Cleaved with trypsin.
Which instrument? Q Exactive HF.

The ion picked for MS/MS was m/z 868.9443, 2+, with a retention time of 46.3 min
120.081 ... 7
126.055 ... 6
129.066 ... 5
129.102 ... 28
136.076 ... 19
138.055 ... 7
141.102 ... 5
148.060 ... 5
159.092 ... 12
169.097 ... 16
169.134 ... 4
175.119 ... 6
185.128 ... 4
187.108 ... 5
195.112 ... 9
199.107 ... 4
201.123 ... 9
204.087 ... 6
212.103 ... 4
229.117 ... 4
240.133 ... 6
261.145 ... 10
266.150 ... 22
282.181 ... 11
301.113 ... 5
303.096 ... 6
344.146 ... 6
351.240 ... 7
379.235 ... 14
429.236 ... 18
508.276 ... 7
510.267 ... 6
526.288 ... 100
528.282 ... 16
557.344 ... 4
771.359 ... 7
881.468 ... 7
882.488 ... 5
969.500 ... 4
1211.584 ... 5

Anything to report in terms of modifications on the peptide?
No.

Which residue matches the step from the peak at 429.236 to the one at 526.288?
The interval measures 97.052 and matches proline (P), residue mass 97.053.

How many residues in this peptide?
It has 17 residues.

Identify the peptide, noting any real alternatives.
  DGQKVNEVVGANPPALE	0.99

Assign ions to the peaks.
internal GA	129.066
internal PA-CO	141.102
y1+	148.060
internal PA	169.097
internal AL	185.128
internal PP	195.112
internal EV-CO	201.123
internal NP	212.103
internal EV	229.117
y2+	261.145
internal PPA	266.150
internal PAL	282.181
b3+	301.113
internal PPAL	379.235
y4+	429.236
y5-H2O+	508.276
b5-H2O+	510.267
y5+	526.288
b5+	528.282
b7+	771.359
b9+	969.500
b12+	1211.584

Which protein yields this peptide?
Thioredoxin (Aud_005755, A0A8E0QQ23, Aspergillus udagawae), residues 86 to 102 (shared; other genes: 1).

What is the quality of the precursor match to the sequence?
The error is 0.0 ppm, given a calculated m/z of 868.9443.